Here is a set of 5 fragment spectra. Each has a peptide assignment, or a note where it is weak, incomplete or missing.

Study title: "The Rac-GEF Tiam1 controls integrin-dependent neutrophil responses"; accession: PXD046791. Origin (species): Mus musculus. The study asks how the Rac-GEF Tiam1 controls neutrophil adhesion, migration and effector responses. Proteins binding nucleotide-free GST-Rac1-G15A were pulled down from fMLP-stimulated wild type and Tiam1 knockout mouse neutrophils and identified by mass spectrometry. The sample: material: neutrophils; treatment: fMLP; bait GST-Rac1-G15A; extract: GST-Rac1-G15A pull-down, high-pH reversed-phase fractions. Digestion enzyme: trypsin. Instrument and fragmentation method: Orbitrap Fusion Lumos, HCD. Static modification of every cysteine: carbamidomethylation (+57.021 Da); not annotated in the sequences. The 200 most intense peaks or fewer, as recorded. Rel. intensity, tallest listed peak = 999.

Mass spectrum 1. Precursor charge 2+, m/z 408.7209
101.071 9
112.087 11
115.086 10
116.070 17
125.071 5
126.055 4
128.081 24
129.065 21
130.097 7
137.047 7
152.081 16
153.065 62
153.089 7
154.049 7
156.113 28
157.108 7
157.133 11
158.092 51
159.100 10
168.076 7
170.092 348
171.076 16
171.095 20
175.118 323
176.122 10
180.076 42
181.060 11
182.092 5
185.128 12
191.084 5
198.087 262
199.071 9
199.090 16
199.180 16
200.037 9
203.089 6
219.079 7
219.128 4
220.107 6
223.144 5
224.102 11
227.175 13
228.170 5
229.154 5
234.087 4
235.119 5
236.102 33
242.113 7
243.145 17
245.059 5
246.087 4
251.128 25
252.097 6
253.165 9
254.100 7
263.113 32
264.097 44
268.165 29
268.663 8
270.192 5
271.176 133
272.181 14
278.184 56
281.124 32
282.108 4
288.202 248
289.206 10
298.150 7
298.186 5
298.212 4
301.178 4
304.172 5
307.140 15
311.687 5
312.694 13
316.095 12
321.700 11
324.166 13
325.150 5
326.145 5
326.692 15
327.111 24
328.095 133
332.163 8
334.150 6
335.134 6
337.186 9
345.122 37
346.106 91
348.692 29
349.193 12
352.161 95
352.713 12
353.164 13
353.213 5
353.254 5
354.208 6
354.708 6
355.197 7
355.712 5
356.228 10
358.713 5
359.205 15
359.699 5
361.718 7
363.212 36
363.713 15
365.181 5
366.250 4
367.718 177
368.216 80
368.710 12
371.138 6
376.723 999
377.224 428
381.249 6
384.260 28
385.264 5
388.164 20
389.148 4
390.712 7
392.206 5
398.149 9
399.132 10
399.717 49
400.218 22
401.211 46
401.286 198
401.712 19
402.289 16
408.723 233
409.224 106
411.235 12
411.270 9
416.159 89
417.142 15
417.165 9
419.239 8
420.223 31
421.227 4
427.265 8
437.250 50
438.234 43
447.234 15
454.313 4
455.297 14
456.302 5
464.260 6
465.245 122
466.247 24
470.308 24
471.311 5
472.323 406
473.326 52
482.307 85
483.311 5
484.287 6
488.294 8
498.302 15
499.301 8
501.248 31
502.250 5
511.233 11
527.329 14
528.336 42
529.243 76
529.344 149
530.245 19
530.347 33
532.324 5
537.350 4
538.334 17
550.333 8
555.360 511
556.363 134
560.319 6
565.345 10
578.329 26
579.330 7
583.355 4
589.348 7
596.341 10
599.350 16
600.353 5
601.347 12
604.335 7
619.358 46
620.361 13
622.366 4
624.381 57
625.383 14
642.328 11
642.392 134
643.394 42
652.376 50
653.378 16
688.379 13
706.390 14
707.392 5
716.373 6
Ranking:
* GAS[Dehydrated]M[Oxidation]ALLR - 0.65
* GAS[Dehydrated]AM[Oxidation]LLR - 0.05
Peak identities (top candidate): y1 (175.118), y2 (288.202), y3 (401.286), y4 (472.323), y5 (619.358), y6 (688.379), b2 (129.065), b3 (198.087), b4 (345.122), b5 (416.159), b6 (529.243), b7 (642.328), y1-H2O (157.108), y1-NH3 (158.092), y2-H2O (270.192), y2-NH3 (271.176), y3-NH3 (384.260), y4-H2O (454.313), y4-NH3 (455.297), y5-CH4SO (555.360), y6-CH4SO (624.381), b3-H2O (180.076), b4-CH4SO (281.124), b4-H2O (327.111), b5-CH4SO (352.161), b5-H2O (398.149), b6-CH4SO (465.245), b6-H2O (511.233), b7-CH4SO (578.329), a2 (101.071), a3 (170.092), a5 (388.164), a6 (501.248), precursor-CH4SO 2+ (376.723), precursor-H2O 2+ (399.717), precursor 2+ (408.723), internal ALL (298.212), internal M[Oxidation]AL (332.163), imm(R-NH3) (112.087), a3 isotope (171.095), y1 isotope (176.122), b3 isotope (199.090), y2-NH3 isotope (272.181), y2 isotope (289.206), b5-CH4SO isotope (353.164), precursor-CH4SO 2+ isotope (377.224), y3-NH3 isotope (385.264), precursor-H2O 2+ isotope (400.218), y3 isotope (402.289), precursor 2+ isotope (409.224), b5 isotope (417.165), y4-NH3 isotope (456.302), b6-CH4SO isotope (466.247), y4 isotope (473.326), a6 isotope (502.250), b6 isotope (530.245), y5-CH4SO isotope (556.363), b7-CH4SO isotope (579.330), y5 isotope (620.361), y6-CH4SO isotope (625.383)

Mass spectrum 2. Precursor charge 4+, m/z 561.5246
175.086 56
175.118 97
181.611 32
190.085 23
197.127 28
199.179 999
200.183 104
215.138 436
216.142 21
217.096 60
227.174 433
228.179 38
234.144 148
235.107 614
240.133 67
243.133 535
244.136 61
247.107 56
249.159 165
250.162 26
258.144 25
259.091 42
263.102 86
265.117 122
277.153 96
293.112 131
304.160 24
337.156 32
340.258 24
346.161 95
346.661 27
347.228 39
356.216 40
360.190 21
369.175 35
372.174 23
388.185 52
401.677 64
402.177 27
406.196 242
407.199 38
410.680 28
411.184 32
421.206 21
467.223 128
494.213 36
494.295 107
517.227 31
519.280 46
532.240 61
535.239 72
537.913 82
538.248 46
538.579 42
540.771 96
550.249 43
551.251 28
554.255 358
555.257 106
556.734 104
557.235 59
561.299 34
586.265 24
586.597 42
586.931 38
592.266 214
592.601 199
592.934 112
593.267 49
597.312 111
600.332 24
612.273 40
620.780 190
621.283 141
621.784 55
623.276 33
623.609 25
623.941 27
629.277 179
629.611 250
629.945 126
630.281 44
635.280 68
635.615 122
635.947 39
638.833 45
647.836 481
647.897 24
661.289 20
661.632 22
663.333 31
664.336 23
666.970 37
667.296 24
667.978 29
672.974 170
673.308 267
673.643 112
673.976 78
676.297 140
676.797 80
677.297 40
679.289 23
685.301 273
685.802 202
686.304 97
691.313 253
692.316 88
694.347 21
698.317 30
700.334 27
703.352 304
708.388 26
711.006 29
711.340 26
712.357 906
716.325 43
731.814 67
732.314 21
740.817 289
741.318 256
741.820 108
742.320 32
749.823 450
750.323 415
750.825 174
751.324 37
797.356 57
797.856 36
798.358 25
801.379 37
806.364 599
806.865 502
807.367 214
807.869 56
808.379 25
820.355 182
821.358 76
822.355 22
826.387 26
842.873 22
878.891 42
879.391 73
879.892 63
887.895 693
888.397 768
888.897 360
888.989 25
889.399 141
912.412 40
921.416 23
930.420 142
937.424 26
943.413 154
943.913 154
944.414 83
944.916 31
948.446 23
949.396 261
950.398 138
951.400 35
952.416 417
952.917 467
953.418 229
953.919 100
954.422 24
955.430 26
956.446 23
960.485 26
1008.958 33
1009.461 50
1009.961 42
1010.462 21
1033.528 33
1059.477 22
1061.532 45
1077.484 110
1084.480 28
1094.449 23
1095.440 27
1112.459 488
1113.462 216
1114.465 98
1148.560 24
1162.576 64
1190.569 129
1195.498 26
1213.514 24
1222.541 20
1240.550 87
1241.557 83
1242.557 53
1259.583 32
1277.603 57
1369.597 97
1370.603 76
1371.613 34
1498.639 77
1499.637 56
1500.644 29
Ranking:
* LLLEYLEEKYEEHSYER - 0.75
Peak identities: y1 (175.118), y2 (304.160), y3 (467.223), y4 (554.255), y5 (691.313), y5 2+ (346.161), y6 (820.355), y6 2+ (410.680), y7 (949.396), y8 (1112.459), y8 2+ (556.734), y9 (1240.550), y9 2+ (620.780), y10 (1369.597), y10 2+ (685.301), y11 (1498.639), y11 2+ (749.823), y12 2+ (806.364), y12 3+ (537.913), y13 2+ (887.895), y13 3+ (592.266), y14 2+ (952.416), y14 3+ (635.280), y15 2+ (1008.958), y15 3+ (672.974), b2 (227.174), b3 (340.258), y5-H2O (673.308), y5-H2O 2+ (337.156), y6-H2O 2+ (401.677), y8-H2O (1094.449), y8-NH3 (1095.440), y9-H2O (1222.541), y9-NH3 2+ (612.273), y10-H2O 2+ (676.297), y11-H2O 2+ (740.817), y12-H2O 2+ (797.356), y13-H2O 2+ (878.891), y13-NH3 2+ (879.391), y14-H2O 2+ (943.413), a2 (199.179), internal LE-CO (215.138), internal EK-H2O (240.133), internal LE (243.133), internal YL-CO (249.159), internal EK (258.144), internal EE (259.091), internal EY-CO (265.117), internal YL (277.153), internal EY (293.112), internal LLE (356.216), internal LEE (372.174), internal LEY-H2O (388.185), internal LEY (406.196), internal EKY (421.206), internal LLEY (519.280), internal EYLE (535.239), internal EEKY (550.249), a2 isotope (200.183), internal LE-CO isotope (216.142), b2 isotope (228.179), internal LE isotope (244.136), internal YL-CO isotope (250.162), y5 2+ isotope (346.661), y6-H2O 2+ isotope (402.177), internal LEY isotope (407.199), y12 3+ isotope (538.248), y12 3+ 2nd isotope (538.579), internal EEKY isotope (551.251), y4 isotope (555.257), y8 2+ isotope (557.235), y13 3+ isotope (592.601), y13 3+ 2nd isotope (592.934), y13 3+ 3rd isotope (593.267), y9 2+ isotope (621.283), y9 2+ 2nd isotope (621.784), y14 3+ isotope (635.615), y14 3+ 2nd isotope (635.947), y10-H2O 2+ isotope (676.797), y10-H2O 2+ 2nd isotope (677.297), y10 2+ isotope (685.802), y10 2+ 2nd isotope (686.304), y5 isotope (692.316), y11-H2O 2+ isotope (741.318), y11-H2O 2+ 2nd isotope (741.820), y11-H2O 2+ 3rd isotope (742.320), y11 2+ isotope (750.323), y11 2+ 2nd isotope (750.825), y11 2+ 3rd isotope (751.324), y12-H2O 2+ isotope (797.856), y12-H2O 2+ 2nd isotope (798.358), y12 2+ isotope (806.865), y12 2+ 2nd isotope (807.367), y12 2+ 3rd isotope (807.869), y6 isotope (821.358), y6 2nd isotope (822.355), y13-NH3 2+ isotope (879.892), y13 2+ isotope (888.397), y13 2+ 2nd isotope (888.897), y13 2+ 3rd isotope (889.399), y14-H2O 2+ isotope (943.913), y14-H2O 2+ 2nd isotope (944.414), y14-H2O 2+ 3rd isotope (944.916), y7 isotope (950.398), y7 2nd isotope (951.400), y14 2+ isotope (952.917), y14 2+ 2nd isotope (953.418), y14 2+ 3rd isotope (953.919), y15 2+ isotope (1009.461), y15 2+ 2nd isotope (1009.961), y15 2+ 3rd isotope (1010.462), y8 isotope (1113.462), y8 2nd isotope (1114.465), y9 isotope (1241.557), y9 2nd isotope (1242.557), y10 isotope (1370.603), y10 2nd isotope (1371.613), y11 isotope (1499.637), y11 2nd isotope (1500.644)

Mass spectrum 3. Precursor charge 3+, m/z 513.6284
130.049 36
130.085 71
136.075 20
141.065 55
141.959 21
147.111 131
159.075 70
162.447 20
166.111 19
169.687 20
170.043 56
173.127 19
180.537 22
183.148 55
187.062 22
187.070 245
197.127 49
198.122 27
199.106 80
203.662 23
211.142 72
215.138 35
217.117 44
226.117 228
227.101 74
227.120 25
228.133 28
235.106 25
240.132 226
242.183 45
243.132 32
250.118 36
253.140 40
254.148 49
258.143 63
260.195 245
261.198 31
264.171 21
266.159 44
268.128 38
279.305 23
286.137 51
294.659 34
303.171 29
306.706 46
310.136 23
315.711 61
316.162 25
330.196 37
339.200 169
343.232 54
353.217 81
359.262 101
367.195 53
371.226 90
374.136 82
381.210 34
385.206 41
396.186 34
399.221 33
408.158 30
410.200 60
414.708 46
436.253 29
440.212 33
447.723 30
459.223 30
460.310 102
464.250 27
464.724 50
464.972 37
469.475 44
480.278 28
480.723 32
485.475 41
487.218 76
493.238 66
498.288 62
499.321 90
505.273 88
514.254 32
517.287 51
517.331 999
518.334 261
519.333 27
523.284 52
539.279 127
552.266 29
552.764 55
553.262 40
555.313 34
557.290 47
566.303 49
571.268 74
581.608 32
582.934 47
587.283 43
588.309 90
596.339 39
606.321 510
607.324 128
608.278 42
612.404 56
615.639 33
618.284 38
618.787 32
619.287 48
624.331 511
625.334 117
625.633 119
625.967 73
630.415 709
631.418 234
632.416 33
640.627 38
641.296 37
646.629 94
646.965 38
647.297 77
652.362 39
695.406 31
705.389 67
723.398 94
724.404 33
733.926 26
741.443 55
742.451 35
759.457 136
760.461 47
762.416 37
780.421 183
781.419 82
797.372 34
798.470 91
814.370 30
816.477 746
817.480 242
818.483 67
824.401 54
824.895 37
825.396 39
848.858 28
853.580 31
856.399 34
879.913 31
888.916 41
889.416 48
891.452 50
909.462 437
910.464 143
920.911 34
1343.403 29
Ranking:
* LPQPSTVGELGTVLK - 0.95
Peak identities: y1 (147.111), y2 (260.195), y3 (359.262), y4 (460.310), y5 (517.331), y6 (630.415), y6 2+ (315.711), y7 (759.457), y8 (816.477), b2 (211.142), b3 (339.200), b4 (436.253), b5 (523.284), b6 (624.331), b7 (723.398), b8 (780.421), b9 (909.462), y1-NH3 (130.085), y2-H2O (242.183), y5-H2O (499.321), y6-H2O (612.404), y6-H2O 2+ (306.706), y7-H2O (741.443), y7-H2O 2+ (371.226), y8-H2O (798.470), b5-H2O (505.273), b6-H2O (606.321), b7-H2O (705.389), b8-H2O (762.416), b9-H2O (891.452), a2 (183.148), a6 (596.339), a7 (695.406), internal GT-H2O (141.065), internal GT (159.075), internal GE (187.070), internal PQ-CO (198.122), internal EL-CO (215.138), internal PQ (226.117), internal TVG-H2O (240.132), internal EL (243.132), internal TVG (258.143), internal PST-H2O (268.128), internal PST (286.137), internal PSTV (385.206), internal VGEL (399.221), internal PQPS (410.200), internal PSTVGE (571.268), internal PQ isotope (227.120), y2 isotope (261.198), y5 isotope (518.334), b6-H2O isotope (607.324), b6 isotope (625.334), y6 isotope (631.418), y6 2nd isotope (632.416), b7 isotope (724.404), y7-H2O isotope (742.451), y7 isotope (760.461), b8 isotope (781.419), y8 isotope (817.480), y8 2nd isotope (818.483), b9 isotope (910.464)

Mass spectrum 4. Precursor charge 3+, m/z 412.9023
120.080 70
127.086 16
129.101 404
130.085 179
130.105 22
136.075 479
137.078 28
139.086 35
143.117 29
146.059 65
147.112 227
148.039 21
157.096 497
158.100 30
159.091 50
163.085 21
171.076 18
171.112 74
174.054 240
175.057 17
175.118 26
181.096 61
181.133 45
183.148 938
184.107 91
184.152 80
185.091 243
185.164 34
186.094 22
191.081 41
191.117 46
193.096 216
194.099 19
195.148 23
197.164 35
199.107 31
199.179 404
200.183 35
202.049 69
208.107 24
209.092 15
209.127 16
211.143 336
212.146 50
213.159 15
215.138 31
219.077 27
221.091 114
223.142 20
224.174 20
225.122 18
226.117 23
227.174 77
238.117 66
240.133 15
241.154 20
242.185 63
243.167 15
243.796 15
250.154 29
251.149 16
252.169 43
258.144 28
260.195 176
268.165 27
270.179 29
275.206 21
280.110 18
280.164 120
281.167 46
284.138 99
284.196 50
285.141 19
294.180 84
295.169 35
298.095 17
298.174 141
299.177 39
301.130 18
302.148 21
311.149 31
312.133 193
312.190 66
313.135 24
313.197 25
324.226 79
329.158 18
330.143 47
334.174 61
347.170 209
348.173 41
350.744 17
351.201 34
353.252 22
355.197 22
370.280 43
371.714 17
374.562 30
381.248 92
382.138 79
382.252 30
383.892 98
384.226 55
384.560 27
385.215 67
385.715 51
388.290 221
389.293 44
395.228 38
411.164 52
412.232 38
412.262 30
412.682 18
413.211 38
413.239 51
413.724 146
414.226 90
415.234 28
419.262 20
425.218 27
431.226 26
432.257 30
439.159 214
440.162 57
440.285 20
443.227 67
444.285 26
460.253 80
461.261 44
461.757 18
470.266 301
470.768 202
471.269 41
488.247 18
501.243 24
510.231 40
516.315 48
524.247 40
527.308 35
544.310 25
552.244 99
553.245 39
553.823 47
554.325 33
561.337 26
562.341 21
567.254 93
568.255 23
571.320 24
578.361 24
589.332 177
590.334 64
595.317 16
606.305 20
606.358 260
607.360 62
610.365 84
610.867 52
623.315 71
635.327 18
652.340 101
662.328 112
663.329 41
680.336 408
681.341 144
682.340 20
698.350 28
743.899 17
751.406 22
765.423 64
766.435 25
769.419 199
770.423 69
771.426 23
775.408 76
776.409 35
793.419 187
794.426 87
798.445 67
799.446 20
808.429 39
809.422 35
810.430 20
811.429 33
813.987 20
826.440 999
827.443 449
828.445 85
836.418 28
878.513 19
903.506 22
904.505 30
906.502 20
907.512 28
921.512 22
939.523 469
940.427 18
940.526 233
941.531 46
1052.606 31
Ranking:
* SPILGYW[Dioxidation]KIK - 0.90
Peak identities: y1 (147.112), y2 (260.195), y3 (388.290), y4 (606.358), y5 (769.419), y5 2+ (385.215), y6 (826.440), y7 (939.523), y7 2+ (470.266), y8 (1052.606), y9 3+ (383.892), b2 (185.091), b3 (298.174), y1-H2O (129.101), y1-NH3 (130.085), y2-H2O (242.185), y2-NH3 (243.167), y3-H2O (370.280), y4-NH3 (589.332), y4-NH3 2+ (295.169), y6-NH3 (809.422), y7-NH3 2+ (461.757), b3-H2O (280.164), a2 (157.096), a3 (270.179), internal ILG (284.196), internal PIL (324.226), internal LGY (334.174), internal PILG (381.248), internal GYW[Dioxidation] (439.159), internal W[Dioxidation]KI (460.253), internal YW[Dioxidation]K (510.231), internal PILGY (544.310), internal LGYW[Dioxidation] (552.244), internal GYW[Dioxidation]K (567.254), internal YW[Dioxidation]KI (623.315), imm(Y) (136.075), imm(W) (159.091), y1-H2O isotope (130.105), imm(Y) isotope (137.078), a2 isotope (158.100), b2 isotope (186.094), b3-H2O isotope (281.167), b3 isotope (299.177), internal PILG isotope (382.252), y9 3+ isotope (384.226), y9 3+ 2nd isotope (384.560), y5 2+ isotope (385.715), y3 isotope (389.293), internal GYW[Dioxidation] isotope (440.162), internal W[Dioxidation]KI isotope (461.261), y7 2+ isotope (470.768), y7 2+ 2nd isotope (471.269), internal LGYW[Dioxidation] isotope (553.245), internal GYW[Dioxidation]K isotope (568.255), y4-NH3 isotope (590.334), y4 isotope (607.360), y5 isotope (770.423), y5 2nd isotope (771.426), y6-NH3 isotope (810.430), y6 isotope (827.443), y6 2nd isotope (828.445), y7 isotope (940.526), y7 2nd isotope (941.531)

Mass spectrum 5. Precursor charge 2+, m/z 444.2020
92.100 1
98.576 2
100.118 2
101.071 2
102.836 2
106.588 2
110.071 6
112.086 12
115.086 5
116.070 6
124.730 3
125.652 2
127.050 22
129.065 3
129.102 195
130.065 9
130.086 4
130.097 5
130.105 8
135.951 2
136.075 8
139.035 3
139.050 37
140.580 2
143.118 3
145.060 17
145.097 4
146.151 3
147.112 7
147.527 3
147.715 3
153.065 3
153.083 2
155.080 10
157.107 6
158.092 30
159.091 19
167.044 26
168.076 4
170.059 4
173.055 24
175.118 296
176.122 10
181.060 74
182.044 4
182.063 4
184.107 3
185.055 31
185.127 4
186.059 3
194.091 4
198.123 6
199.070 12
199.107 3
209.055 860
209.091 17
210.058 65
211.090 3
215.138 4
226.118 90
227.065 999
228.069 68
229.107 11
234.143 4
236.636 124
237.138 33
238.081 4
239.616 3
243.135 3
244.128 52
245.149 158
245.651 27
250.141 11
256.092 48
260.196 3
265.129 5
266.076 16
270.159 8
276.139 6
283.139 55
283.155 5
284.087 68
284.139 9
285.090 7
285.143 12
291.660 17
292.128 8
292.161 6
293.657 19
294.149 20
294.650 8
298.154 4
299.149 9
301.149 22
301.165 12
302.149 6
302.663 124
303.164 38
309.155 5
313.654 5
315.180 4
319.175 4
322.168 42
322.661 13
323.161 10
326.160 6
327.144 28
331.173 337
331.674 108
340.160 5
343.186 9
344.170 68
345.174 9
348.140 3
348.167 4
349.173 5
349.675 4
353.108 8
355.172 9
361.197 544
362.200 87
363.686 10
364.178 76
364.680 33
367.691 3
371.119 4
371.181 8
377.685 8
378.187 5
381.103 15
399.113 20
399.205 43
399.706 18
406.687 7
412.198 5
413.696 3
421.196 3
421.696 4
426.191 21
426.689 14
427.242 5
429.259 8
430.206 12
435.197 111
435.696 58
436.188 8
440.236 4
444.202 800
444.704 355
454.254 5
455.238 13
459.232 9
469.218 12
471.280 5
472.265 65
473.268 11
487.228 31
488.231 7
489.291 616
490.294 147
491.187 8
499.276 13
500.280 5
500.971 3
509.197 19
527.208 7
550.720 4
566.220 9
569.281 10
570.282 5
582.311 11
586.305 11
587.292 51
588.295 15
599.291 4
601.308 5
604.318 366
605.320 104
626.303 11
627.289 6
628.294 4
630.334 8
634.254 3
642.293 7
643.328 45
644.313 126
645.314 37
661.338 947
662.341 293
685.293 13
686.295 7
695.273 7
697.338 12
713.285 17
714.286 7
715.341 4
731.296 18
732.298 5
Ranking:
* D[Dehydrated]EGDKWR - 0.60
* DE[Dehydrated]GDKWR - 0.30
Peak identities (top candidate): y1 (175.118), y2 (361.197), y3 (489.291), y4 (604.318), y4 2+ (302.663), y5 (661.338), y5 2+ (331.173), b2 (227.065), b3 (284.087), b4 (399.113), b5 (527.208), b6 (713.285), y1-H2O (157.107), y1-NH3 (158.092), y2-H2O (343.186), y2-NH3 (344.170), y3-H2O (471.280), y3-NH3 (472.265), y4-H2O (586.305), y4-NH3 (587.292), y4-H2O 2+ (293.657), y4-NH3 2+ (294.149), y5-H2O (643.328), y5-NH3 (644.313), y5-H2O 2+ (322.168), y5-NH3 2+ (322.661), b2-H2O (209.055), b3-H2O (266.076), b4-H2O (381.103), b5-H2O (509.197), b6-H2O (695.273), b6-H2O 2+ (348.140), a2 (199.070), a3 (256.092), a4 (371.119), a6 (685.293), precursor-H2O 2+ (435.197), precursor 2+ (444.202), internal GD-CO (145.060), internal GD (173.055), internal DK (244.128), internal GDK (301.149), internal KW (315.180), internal DKW (430.206), internal GDKW (487.228), imm(R-NH3) (112.086), imm(W) (159.091), y1 isotope (176.122), b2-H2O isotope (210.058), b2 isotope (228.069), b3 isotope (285.090), y4-NH3 2+ isotope (294.650), y4 2+ isotope (303.164), y5-NH3 2+ isotope (323.161), y5 2+ isotope (331.674), y2-NH3 isotope (345.174), y2 isotope (362.200), precursor-H2O 2+ isotope (435.696), precursor 2+ isotope (444.704), y3-NH3 isotope (473.268), internal GDKW isotope (488.231), y3 isotope (490.294), y4-NH3 isotope (588.295), y4 isotope (605.320), y5-NH3 isotope (645.314), y5 isotope (662.341), a6 isotope (686.295), b6 isotope (714.286)